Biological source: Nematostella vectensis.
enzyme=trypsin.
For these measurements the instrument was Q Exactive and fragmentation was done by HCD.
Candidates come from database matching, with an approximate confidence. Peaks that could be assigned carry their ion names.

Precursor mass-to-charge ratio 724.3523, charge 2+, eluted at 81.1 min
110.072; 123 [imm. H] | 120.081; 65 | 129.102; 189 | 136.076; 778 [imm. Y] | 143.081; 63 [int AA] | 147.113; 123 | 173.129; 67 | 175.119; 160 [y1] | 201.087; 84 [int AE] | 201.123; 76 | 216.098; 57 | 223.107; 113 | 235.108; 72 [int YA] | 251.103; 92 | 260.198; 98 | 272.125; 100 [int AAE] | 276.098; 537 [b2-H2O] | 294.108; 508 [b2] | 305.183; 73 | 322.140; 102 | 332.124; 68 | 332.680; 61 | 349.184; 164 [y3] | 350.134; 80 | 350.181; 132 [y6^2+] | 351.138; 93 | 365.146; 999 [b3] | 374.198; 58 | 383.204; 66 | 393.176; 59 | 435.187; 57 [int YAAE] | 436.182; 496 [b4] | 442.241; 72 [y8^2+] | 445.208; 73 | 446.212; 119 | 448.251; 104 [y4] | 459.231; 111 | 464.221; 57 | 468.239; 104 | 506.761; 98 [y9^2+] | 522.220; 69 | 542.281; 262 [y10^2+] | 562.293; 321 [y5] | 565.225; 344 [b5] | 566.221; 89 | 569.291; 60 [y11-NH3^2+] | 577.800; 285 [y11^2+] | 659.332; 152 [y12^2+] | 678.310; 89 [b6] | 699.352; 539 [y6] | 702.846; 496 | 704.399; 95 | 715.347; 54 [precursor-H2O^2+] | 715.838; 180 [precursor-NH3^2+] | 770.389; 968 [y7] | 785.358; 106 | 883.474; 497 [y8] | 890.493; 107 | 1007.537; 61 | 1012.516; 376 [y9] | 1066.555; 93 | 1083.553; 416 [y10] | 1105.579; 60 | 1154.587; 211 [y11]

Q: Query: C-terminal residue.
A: The residue is arginine (R).

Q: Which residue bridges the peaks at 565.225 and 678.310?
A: Spacing 113.085 -> leucine or isoleucine (L/I), residue mass 113.084.

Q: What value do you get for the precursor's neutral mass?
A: M = (m/z − 1.00728) × 2 = 1446.690 Da.

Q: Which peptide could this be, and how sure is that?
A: (carb)-SYAAEIAHNVSSR
How sure: fairly high
Close rivals: none found

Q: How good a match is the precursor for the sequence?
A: The m/z should be 724.3499 in theory, so the error is +3.4 ppm.

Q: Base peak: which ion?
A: The peak at m/z 365.146 is the ion b3, which here means the first 3 residues (SYA), charge 1+.